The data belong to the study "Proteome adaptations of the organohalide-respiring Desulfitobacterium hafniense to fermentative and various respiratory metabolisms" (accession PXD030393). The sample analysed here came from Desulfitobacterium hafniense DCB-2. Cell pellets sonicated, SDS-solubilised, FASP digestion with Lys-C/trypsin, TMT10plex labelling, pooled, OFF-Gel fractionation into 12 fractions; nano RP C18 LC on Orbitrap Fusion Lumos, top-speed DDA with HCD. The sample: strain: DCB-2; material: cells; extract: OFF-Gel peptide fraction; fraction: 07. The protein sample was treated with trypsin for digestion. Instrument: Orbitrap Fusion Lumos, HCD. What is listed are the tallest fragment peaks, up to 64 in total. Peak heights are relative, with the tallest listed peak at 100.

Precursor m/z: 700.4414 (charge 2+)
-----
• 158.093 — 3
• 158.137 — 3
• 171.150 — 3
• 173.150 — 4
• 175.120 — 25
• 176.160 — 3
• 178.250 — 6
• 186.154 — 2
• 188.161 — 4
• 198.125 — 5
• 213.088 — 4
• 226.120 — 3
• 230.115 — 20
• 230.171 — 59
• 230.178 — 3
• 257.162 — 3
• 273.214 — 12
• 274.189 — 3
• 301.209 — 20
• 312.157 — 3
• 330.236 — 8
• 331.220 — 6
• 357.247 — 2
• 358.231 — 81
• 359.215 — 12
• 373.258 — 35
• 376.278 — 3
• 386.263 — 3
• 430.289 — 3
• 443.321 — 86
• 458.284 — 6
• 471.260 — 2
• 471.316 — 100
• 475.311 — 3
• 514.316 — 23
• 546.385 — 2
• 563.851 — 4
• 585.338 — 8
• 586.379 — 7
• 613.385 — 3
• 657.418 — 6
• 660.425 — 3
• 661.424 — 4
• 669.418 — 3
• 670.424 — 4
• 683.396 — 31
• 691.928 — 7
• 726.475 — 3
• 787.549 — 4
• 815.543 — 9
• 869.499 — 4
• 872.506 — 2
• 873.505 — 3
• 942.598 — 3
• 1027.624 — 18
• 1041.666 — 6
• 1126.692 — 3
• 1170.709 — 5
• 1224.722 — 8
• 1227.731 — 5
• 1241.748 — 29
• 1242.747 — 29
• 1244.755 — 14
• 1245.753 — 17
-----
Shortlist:
  (tmt)-EVK(tmt)PDVVR (prob. 99%)
Mods: a TMT 6/10/11-plex tag on the N-terminus and a TMT 6/10/11-plex tag on K3
Mass error: +5.9 ppm
Intensity explained: 31%
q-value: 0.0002
From protein: Phosphoesterase RecJ domain protein (Dhaf_3674, B8FR04)
Protein positions: 263-270
Species: Desulfitobacterium hafniense
Precursor neutral mass: 1398.868 Da
Order taken from the database: P4-D5
Assignments: 175.120 y1; 274.189 y2; 373.258 y3; 585.338 y5; 942.598 y6; 1041.666 y7; 359.215 b1; 458.284 b2; 815.543 b3; 1027.624 b5; 514.316 b5^2; 1126.692 b6; 563.851 b6^2; 613.385 b7^2; 158.093 y1-NH3; 257.162 y2-NH3; 471.260 y4-NH3; 331.220 a1; 430.289 a2; 787.549 a3; 691.928 precursor-NH3^2; 312.157 int. PDV; 669.418 int. VK(tmt)PD; 230.171 cleaved tag